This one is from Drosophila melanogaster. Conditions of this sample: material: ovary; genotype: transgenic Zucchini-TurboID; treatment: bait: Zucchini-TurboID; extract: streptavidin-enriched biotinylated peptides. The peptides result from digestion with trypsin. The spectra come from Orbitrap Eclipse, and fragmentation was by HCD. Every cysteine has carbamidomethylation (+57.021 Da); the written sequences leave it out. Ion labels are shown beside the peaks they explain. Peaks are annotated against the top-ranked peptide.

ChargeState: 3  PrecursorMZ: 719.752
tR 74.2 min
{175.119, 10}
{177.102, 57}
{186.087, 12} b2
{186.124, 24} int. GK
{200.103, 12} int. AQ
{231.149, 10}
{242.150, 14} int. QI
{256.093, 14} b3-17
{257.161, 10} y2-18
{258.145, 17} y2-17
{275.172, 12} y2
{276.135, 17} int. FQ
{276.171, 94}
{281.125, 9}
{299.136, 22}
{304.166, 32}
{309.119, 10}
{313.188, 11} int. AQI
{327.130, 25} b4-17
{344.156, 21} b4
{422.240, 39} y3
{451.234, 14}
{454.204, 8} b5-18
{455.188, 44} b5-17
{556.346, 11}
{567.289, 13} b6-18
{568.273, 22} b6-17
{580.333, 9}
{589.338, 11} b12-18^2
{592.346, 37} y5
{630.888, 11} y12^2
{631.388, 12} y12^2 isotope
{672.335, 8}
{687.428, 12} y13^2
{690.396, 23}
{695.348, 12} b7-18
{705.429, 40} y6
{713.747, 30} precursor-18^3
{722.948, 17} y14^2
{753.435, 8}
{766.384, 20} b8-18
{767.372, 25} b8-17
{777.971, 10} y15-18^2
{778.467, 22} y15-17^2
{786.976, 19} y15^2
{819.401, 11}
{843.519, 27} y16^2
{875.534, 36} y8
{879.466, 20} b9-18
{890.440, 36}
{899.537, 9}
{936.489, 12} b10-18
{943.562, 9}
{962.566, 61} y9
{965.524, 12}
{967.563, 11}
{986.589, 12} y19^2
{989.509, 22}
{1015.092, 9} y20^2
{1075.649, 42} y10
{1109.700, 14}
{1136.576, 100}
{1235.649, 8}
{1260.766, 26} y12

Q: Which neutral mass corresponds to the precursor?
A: From (m/z − 1.00728) × 3 we get 2156.234 Da.

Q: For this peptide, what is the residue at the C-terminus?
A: Lysine, symbol K.

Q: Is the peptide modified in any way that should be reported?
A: No, there is none to report.

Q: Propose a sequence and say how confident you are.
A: QGSAQIQALGKLSGILGIFQK (0.99)

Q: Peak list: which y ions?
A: y2, y3, y5, y6, y8, y9, y10, y12, y13, y14, y15, y16, y19 and y20.

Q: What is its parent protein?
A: Exportin-2 (Cse1, Q9XZU1), residues 719 to 739.